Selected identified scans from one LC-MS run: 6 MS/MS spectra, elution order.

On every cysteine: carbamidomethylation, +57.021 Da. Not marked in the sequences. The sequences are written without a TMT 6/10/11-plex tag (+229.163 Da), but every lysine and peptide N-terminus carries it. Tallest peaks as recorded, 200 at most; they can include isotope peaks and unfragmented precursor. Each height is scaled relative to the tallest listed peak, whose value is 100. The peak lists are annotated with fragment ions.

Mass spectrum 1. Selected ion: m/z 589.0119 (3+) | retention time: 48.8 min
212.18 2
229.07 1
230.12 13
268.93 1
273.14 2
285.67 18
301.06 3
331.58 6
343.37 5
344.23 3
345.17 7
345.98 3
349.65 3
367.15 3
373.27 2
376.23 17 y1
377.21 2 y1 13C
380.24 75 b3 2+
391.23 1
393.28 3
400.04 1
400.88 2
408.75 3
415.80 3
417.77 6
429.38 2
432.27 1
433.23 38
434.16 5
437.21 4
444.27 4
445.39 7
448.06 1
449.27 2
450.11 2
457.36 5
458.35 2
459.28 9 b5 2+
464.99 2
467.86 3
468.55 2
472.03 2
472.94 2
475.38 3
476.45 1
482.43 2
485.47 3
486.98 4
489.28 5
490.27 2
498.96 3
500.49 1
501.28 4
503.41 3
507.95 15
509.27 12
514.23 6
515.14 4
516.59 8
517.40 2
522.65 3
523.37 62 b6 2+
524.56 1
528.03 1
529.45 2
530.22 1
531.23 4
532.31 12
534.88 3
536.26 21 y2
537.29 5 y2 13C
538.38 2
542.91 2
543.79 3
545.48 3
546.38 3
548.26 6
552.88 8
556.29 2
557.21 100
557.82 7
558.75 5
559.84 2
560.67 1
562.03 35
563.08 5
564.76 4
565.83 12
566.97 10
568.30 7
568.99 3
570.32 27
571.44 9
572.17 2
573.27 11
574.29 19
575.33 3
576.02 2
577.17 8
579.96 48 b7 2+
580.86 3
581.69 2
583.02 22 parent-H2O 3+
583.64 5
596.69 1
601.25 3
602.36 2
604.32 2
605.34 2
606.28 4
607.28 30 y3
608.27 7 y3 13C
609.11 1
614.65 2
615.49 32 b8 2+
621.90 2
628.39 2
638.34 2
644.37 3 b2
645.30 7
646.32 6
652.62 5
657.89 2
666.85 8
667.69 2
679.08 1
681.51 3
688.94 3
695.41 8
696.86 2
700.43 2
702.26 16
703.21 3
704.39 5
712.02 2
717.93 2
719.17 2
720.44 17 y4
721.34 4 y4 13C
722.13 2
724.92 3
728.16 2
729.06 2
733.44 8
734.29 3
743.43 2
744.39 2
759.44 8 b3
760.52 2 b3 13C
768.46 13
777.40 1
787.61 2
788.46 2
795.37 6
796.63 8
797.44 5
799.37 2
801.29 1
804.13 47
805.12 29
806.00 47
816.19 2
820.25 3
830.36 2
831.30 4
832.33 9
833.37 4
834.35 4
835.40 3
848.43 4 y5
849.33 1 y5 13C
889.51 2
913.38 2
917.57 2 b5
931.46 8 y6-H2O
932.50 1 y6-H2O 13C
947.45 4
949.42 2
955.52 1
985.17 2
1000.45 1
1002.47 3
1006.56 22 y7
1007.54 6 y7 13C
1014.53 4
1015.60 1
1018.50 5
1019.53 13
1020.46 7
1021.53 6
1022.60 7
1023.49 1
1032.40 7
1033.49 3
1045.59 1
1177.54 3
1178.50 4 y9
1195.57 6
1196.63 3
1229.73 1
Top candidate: KGDGTQLACK, probability 0.99
Mods: only the fixed ones
Theoretical neutral mass: 1764.0172 Da
Precursor mass error: -1.9 ppm
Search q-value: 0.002
Observed mass: 1764.014 Da
Residues the ladder does not order: G4-T5

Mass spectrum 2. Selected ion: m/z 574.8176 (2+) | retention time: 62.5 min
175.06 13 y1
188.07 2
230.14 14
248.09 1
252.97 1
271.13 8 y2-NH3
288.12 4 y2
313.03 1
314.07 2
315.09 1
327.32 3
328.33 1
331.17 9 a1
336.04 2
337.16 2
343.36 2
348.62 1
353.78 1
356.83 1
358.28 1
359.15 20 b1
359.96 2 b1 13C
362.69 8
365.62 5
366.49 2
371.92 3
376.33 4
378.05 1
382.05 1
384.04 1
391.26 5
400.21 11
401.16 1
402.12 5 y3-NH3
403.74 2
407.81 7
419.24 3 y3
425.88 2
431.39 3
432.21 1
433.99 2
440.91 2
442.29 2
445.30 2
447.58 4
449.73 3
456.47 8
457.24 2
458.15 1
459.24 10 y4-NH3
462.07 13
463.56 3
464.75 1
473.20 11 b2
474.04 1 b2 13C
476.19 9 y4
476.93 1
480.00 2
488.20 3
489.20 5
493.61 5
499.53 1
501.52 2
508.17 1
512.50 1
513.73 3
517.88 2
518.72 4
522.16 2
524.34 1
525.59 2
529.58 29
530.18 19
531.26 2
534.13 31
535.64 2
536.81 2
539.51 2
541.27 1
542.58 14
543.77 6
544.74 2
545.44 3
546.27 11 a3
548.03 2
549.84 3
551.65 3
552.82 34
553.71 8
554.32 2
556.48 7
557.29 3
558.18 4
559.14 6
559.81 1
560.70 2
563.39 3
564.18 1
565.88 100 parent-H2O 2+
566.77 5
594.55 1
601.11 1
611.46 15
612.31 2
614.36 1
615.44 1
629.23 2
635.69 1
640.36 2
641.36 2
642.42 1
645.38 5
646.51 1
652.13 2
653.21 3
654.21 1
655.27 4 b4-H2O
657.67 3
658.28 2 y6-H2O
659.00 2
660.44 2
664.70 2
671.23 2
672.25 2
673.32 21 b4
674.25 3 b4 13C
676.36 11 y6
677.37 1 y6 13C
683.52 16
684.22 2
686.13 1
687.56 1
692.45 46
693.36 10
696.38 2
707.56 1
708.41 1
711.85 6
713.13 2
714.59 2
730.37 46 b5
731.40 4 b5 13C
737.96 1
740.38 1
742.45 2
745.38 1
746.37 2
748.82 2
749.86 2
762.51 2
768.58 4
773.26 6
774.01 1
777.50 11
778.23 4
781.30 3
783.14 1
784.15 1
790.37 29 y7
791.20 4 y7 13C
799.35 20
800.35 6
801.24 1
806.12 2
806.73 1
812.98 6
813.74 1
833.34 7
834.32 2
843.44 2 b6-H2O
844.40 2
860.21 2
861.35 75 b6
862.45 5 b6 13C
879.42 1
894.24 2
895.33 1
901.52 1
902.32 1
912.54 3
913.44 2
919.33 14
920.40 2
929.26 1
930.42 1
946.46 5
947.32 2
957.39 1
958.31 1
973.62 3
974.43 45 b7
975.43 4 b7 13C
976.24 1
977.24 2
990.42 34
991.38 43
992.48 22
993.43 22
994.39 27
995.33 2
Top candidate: ENTVGMLR, probability 0.98
Mods: only the fixed ones
Theoretical neutral mass: 1147.6222 Da
Precursor mass error: -1.4 ppm
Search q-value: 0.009
Observed mass: 1147.621 Da
Residues the ladder does not order: T3-V4

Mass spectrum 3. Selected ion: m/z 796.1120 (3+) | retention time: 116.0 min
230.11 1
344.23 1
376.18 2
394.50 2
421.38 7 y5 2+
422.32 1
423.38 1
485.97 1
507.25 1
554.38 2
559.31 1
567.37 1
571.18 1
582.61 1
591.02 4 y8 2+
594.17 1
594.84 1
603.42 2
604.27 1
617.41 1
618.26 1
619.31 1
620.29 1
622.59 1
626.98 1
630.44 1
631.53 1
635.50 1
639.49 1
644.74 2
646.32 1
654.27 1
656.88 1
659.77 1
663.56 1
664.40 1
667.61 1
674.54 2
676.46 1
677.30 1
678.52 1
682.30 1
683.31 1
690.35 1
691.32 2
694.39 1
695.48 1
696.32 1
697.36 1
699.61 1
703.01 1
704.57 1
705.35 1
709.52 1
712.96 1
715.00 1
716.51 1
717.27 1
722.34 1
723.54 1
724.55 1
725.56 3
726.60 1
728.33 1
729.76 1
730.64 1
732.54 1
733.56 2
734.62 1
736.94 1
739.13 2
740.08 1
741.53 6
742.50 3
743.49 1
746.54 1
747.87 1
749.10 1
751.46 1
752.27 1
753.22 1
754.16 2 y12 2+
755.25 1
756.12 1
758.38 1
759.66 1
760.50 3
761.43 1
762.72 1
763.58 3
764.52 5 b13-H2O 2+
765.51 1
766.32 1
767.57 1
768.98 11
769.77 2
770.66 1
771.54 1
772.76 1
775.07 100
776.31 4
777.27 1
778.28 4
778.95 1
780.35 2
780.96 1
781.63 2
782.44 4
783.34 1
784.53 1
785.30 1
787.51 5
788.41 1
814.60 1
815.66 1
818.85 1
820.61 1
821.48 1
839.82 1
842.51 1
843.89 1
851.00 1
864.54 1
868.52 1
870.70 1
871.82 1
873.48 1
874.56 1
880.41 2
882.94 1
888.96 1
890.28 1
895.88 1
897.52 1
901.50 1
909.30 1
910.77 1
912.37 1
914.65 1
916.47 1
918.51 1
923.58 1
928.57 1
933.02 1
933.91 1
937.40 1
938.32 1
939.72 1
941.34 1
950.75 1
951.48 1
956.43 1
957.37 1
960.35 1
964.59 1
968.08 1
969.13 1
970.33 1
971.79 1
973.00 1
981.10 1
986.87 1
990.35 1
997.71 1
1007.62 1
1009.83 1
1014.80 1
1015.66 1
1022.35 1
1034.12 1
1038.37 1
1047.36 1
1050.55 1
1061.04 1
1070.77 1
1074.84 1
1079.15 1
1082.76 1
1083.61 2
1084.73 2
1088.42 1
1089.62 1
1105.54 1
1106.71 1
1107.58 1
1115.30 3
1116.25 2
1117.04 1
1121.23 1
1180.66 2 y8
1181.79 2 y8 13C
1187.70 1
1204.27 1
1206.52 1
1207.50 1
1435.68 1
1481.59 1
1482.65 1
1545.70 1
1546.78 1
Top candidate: NTNSSM(ox)GPATPLEVPLRK, probability 0.90
Mods: oxidation on M6
Theoretical neutral mass: 2385.3092 Da
Precursor mass error: +2.1 ppm
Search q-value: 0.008
Observed mass: 2385.314 Da
Residues the ladder does not order: N1-M6, G7-T10, P11-E13, V14-K18

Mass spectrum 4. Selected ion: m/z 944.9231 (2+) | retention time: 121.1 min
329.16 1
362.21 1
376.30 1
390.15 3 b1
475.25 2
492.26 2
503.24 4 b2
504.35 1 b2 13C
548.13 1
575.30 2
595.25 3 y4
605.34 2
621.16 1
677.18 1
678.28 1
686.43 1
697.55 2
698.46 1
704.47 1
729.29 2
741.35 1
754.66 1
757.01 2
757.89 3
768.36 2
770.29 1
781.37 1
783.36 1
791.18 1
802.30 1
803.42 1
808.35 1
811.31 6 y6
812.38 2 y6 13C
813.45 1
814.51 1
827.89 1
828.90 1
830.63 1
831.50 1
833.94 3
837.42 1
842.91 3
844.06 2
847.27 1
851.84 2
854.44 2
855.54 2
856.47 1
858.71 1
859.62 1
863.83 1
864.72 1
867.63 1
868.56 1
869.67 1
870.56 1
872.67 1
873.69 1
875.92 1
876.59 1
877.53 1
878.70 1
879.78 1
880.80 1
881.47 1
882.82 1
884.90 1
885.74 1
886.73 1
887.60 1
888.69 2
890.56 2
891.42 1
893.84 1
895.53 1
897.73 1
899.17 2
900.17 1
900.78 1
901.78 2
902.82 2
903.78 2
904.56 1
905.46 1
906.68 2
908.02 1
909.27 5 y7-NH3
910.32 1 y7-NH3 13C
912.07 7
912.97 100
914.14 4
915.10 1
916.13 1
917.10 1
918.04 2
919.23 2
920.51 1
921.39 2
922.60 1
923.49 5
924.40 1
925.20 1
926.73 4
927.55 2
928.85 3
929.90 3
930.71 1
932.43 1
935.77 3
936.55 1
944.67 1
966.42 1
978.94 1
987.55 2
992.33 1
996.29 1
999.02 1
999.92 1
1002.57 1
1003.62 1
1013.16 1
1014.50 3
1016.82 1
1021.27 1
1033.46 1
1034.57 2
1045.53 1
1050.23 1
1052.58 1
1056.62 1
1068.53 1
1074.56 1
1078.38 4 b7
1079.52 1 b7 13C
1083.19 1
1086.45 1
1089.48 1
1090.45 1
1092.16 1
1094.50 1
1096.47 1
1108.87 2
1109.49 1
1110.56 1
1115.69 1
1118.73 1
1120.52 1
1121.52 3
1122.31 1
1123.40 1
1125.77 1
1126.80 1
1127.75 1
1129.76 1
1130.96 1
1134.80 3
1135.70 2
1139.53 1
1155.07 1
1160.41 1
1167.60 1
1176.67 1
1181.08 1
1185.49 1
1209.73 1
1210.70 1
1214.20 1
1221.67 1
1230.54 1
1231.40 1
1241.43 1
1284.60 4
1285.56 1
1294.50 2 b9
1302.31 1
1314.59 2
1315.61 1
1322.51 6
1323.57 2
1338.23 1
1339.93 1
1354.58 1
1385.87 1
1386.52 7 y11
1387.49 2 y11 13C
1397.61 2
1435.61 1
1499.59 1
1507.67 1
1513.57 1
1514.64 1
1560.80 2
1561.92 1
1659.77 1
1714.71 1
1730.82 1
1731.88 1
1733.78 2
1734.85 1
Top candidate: CIPEM(ox)SDSEFCIR, probability 0.90
Mods: oxidation on M5
Theoretical neutral mass: 1887.8368 Da
Precursor mass error: -2.7 ppm
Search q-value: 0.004
Observed mass: 1887.832 Da
Residues the ladder does not order: P3-D7, S8-E9, F10-R13

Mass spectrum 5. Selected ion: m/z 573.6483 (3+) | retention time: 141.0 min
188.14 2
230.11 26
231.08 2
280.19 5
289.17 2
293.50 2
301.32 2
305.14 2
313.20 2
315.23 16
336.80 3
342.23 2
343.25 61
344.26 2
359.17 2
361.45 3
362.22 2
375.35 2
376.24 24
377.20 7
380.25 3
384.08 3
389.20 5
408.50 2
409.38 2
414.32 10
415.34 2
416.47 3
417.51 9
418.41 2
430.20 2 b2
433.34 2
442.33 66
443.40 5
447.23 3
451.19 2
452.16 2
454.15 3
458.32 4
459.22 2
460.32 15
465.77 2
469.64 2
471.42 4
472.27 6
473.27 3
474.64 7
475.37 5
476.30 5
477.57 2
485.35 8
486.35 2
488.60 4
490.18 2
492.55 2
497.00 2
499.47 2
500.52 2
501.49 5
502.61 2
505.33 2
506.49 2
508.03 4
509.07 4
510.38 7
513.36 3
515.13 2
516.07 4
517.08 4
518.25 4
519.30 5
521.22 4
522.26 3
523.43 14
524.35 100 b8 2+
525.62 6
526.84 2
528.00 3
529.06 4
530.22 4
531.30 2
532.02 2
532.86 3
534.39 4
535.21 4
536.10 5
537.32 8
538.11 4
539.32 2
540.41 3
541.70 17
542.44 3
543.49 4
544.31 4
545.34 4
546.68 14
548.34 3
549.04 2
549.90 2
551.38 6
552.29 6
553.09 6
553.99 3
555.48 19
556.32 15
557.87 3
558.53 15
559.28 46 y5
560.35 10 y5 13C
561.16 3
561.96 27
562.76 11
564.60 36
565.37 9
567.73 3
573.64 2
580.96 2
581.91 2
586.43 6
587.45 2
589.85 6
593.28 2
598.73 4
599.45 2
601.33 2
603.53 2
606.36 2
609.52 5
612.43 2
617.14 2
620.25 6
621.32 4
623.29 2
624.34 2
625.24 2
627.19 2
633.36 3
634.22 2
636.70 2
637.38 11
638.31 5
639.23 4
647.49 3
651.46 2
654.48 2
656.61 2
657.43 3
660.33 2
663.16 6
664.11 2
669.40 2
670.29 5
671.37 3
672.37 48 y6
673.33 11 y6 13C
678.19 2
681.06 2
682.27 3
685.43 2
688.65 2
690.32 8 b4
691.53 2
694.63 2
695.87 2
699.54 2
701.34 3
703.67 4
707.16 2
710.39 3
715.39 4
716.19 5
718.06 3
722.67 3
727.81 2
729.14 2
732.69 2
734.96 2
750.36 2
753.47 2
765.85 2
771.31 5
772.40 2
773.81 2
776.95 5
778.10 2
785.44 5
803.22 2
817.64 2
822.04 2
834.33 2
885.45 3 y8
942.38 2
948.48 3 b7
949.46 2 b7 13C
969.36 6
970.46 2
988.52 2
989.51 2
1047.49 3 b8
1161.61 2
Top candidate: SIM(ox)ISGNVLPDATR, probability 0.90
Mods: oxidation on M3
Theoretical neutral mass: 1717.9236 Da
Precursor mass error: -0.3 ppm
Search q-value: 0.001
Observed mass: 1717.923 Da
Residues the ladder does not order: S1-I2, M3-I4, S5-G6, P10-R14

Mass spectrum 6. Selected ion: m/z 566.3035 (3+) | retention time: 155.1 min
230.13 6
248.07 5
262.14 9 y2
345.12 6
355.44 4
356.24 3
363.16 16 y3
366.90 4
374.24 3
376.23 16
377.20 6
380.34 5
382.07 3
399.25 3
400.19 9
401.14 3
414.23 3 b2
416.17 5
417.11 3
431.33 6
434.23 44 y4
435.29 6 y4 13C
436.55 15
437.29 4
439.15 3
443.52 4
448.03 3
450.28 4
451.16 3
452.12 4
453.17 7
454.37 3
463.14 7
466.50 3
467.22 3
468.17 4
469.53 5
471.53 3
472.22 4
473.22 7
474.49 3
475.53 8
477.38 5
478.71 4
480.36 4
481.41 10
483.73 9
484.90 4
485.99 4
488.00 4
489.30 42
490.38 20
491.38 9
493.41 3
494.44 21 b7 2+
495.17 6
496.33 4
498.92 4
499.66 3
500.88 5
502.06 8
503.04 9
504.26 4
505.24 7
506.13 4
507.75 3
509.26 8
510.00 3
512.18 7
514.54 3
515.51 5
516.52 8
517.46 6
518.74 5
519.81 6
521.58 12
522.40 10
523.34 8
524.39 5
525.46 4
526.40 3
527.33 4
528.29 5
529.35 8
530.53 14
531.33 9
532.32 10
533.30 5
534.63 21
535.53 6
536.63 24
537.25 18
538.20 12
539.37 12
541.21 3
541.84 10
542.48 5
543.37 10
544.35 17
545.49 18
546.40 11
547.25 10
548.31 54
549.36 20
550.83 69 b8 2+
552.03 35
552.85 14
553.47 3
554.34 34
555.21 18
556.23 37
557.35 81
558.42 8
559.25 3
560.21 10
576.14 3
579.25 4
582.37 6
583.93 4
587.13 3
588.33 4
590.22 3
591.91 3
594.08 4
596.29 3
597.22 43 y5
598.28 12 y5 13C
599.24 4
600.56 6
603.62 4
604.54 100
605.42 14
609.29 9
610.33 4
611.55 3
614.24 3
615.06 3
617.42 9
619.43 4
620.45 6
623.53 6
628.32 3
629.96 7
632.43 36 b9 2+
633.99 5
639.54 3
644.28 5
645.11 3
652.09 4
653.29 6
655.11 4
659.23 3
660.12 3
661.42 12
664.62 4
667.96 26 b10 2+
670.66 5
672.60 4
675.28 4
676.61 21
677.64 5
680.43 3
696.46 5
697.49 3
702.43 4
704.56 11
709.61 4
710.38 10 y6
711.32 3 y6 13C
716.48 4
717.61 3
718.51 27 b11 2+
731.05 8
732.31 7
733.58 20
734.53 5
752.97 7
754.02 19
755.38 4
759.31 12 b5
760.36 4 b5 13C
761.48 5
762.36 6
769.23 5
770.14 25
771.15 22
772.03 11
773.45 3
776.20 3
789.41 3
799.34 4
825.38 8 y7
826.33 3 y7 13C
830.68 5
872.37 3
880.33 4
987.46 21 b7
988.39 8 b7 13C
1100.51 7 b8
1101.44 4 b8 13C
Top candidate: AITEDLDLYATSR, probability 0.90
Mods: only the fixed ones
Theoretical neutral mass: 1695.8882 Da
Precursor mass error: +0.3 ppm
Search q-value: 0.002
Observed mass: 1695.889 Da
Residues the ladder does not order: A1-I2, T3-D5, S12-R13

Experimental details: Source species: Mus musculus. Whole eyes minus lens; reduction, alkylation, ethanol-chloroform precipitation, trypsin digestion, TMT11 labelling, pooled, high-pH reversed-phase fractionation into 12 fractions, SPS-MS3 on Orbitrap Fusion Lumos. Digested with trypsin. For these measurements the instrument was Orbitrap Fusion Lumos and fragmentation was done by CID. Fragments were measured at unit resolution, so match them within 0.5 m/z.